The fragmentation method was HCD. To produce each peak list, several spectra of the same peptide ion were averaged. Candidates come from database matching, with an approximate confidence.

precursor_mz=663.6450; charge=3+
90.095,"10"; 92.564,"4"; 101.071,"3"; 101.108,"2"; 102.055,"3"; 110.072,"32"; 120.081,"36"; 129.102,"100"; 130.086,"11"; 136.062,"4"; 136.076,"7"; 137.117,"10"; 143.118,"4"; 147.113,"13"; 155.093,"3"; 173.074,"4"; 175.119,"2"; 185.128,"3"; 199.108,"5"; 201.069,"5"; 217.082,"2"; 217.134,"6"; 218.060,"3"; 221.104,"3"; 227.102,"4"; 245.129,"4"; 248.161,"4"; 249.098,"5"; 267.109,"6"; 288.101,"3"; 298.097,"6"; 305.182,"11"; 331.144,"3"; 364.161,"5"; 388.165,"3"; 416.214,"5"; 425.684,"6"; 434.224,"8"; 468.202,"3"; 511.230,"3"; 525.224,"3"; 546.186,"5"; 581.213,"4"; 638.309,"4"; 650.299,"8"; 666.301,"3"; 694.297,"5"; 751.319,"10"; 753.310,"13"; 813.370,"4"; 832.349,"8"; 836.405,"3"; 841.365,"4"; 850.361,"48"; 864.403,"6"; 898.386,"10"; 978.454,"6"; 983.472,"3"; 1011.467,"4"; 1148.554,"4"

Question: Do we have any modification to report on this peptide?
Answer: Yes, modified as follows: carbamidomethylation on C5.

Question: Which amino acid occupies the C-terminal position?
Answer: Lysine (K)

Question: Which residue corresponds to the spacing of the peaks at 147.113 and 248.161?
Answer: Subtraction gives 101.048, which matches the residue mass of threonine (T) (101.048).

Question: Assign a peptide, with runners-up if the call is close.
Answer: FPEHC(+57.02)GIGIKPCSEEGTK
Match probability: 99%
Also possible: n/a

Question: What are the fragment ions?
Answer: {"147.113": "y1", "248.161": "y2", "305.182": "y3", "434.224": "y4", "650.299": "y6", "753.310": "y7", "850.361": "y8", "425.684": "y8(2+)", "978.454": "y9", "1148.554": "y11", "245.129": "b2", "511.230": "b4", "841.365": "b7", "898.386": "b8", "1011.467": "b9", "129.102": "y1-H2O", "130.086": "y1-NH3", "416.214": "y4-H2O", "832.349": "y8-H2O", "217.134": "a2", "813.370": "a7", "983.472": "a9", "173.074": "int(PC-CO)", "199.108": "int(PE-CO)", "201.069": "int(PC)", "217.082": "int(SE)", "218.060": "int(C(+57.02)G)", "227.102": "int(PE)", "249.098": "int(EH-H2O)", "267.109": "int(EH)", "288.101": "int(PCS)", "298.097": "int(HC(+57.02))", "331.144": "int(C(+57.02)GI)", "364.161": "int(PEH)", "388.165": "int(C(+57.02)GIG)", "468.202": "int(HC(+57.02)GI)", "546.186": "int(PCSEE)", "581.213": "int(PEHC(+57.02)G)", "694.297": "int(PEHC(+57.02)GI)", "101.108": "immonium K", "102.055": "immonium E", "110.072": "immonium H", "120.081": "immonium F"}

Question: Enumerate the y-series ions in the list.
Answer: y1, y2, y3, y4, y6, y7, y8, y9 and y11.

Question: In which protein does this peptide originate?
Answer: Isocitrate dehydrogenase [NADP] (icd, P08200), residues 190 to 207.

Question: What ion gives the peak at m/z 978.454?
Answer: The peak at m/z 978.454 is y9: the last 9 residues (KPCSEEGTK), charge 1+.

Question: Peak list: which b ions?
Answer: b2, b4, b7, b8 and b9.